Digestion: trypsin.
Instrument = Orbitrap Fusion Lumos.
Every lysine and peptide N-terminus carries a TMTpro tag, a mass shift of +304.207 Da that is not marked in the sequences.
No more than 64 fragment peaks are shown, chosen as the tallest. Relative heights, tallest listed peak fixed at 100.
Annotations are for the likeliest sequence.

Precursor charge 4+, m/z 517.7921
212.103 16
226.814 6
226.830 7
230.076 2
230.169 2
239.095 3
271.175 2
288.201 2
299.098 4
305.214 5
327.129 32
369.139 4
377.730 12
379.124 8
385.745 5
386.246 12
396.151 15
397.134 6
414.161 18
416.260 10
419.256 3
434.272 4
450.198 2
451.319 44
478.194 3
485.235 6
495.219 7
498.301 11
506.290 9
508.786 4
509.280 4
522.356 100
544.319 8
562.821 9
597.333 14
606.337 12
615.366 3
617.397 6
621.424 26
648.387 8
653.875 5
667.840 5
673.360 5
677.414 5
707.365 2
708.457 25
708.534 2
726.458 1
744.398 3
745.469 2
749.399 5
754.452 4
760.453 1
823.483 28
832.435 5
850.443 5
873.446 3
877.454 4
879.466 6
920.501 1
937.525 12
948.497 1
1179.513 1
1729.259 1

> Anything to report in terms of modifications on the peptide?
None to report.

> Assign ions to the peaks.
271.18 y2-17, 288.20 y2, 305.21 tag ion, 377.73 b5^2, 416.26 y4, 434.27 b6^2, 498.30 b7^2, 544.32 y5, 562.82 b8^2, 597.33 b9-18^2, 606.34 b9^2, 617.40 b4, 653.88 b10-18^2, 673.36 y6, 726.46 a5, 744.40 y7, 754.45 b5

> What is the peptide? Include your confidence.
AAGLHLQESIAEQGALR, 99%

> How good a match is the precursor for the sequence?
With a calculated m/z of 517.7922, the error comes to -0.2 ppm.

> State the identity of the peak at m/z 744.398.
The ion y7 accounts for m/z 744.398: the last 7 residues (AEQGALR), charge 1+.